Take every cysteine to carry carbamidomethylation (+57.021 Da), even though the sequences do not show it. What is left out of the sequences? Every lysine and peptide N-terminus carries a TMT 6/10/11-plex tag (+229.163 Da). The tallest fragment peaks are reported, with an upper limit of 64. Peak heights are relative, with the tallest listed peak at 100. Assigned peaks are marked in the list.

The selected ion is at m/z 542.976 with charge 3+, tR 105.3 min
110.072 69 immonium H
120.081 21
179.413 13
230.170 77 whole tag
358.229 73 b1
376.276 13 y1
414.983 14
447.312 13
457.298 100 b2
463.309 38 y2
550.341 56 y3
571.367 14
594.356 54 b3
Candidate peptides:
1) QVHPDTGISSK (confidence 99%)
Elemental formula: C65[13C]8H121N17[15N]2O22
Matched intensity: 86%
Bond coverage: 6 of 10

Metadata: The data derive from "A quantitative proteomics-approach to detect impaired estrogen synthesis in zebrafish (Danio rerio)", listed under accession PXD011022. Sample: Danio rerio. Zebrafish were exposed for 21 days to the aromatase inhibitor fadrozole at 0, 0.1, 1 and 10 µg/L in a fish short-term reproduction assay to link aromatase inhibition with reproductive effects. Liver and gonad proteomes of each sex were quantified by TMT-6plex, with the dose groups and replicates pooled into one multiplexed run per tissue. Sample conditions: material: testis; time: 21 days exposure. The peptides come from proteins digested with trypsin. What were the spectra measured on? Q Exactive.